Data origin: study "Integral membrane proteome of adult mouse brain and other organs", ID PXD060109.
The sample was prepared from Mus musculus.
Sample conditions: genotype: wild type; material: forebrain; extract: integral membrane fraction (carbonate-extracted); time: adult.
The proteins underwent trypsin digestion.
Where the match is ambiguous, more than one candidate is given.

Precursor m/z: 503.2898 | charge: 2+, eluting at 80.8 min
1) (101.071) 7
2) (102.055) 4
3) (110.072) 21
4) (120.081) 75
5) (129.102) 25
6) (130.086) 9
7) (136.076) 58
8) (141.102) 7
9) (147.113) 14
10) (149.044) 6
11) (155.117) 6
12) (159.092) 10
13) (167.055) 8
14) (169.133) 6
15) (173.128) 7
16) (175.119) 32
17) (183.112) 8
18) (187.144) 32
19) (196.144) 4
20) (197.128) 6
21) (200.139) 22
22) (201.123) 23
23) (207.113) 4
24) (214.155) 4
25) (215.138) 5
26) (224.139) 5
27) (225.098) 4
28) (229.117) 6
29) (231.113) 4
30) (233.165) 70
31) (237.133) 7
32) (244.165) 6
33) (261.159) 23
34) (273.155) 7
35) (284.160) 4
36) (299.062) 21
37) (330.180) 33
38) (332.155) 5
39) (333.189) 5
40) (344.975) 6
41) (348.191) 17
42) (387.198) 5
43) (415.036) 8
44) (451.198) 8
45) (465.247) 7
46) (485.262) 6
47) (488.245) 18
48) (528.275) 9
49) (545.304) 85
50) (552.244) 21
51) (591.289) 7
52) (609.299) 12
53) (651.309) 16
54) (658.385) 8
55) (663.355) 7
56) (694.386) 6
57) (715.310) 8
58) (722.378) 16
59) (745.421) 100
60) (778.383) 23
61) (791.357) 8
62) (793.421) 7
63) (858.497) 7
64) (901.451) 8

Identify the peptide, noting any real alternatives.
#1 FISIPVSSR (confident, 99%)

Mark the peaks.
745.421 is y7 | 545.304 is y5 | 120.081 is immonium F | 233.165 is a2 | 330.180 is b3-H2O | 175.119 is y1 | 261.159 is b2 | 201.123 is int IS | 348.191 is b3 | 528.275 is y5-NH3 | 183.112 is int IS-H2O | 658.385 is y6 | 273.155 is y5^2+ | 858.497 is y8 | 173.128 is int IS-CO | 197.128 is int PV | 169.133 is int PV-CO | 332.155 is y3-NH3 | 284.160 is int PVS
Looks chimeric with: DIVHSGLAYTM(ox)ER, charge 3, m/z 503.25; its peaks: 229.117 is b2 | 451.198 is y3 | 465.247 is b4 | 552.244 is y4 | 609.299 is b6 | 715.310 is y5 | 722.378 is b7 | 793.421 is b8